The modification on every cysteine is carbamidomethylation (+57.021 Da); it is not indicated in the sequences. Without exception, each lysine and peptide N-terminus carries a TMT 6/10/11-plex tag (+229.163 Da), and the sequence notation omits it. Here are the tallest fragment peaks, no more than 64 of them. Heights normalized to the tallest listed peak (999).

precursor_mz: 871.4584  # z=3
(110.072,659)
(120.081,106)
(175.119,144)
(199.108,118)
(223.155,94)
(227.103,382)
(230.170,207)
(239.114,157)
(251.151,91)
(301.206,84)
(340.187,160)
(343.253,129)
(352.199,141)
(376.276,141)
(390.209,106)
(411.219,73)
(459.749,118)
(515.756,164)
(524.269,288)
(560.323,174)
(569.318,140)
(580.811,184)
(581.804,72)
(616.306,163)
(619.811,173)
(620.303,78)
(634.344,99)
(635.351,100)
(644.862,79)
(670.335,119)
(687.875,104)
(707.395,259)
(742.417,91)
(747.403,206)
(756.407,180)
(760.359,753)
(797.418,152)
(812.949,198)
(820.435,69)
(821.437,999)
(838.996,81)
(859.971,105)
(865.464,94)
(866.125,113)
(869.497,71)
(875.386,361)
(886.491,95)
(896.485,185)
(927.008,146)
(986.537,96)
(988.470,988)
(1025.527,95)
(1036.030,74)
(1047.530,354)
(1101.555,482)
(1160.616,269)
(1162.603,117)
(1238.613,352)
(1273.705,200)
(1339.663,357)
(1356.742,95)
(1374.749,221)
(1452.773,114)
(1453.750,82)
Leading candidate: ASATFNPELITHILDGSPENTR
Est. probability: 0.99
PTMs: only the fixed ones
Elemental formula: C111[13C]4H183N30[15N]O38
Mass error: +3.4 ppm
Explained intensity: 74%
Cleavages seen: 15 of 21
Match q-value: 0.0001
Source protein: Peroxisomal acyl-coenzyme A oxidase 1 (Acox1, P07872)
Observed mass: 2611.353 Da
Interpreted peaks:
mz,ion
110.072,immonium H
120.081,immonium F
175.119,y1
199.108,internal PE-CO
223.155,internal HI-CO
227.103,internal PE
230.170,whole tag
239.114,internal TH
251.151,internal HI
301.206,b1
340.187,internal PEL
352.199,internal ITH
390.209,y3
560.323,b4
616.306,y5
619.811,y11++
670.335,y12++
707.395,b5
747.403,b12-H2O++
756.407,b12++
760.359,y7
812.949,b13++
821.437,b6
869.497,b14++
875.386,y8
927.008,b15++
988.470,y9
1047.530,b8
1101.555,y10
1160.616,b9
1238.613,y11
1273.705,b10
1339.663,y12
1356.742,b11-H2O
1374.749,b11

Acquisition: The sample analysed here came from Rattus norvegicus. The protease used was trypsin. Peptides were fragmented with HCD and the spectra were recorded on Q Exactive HF.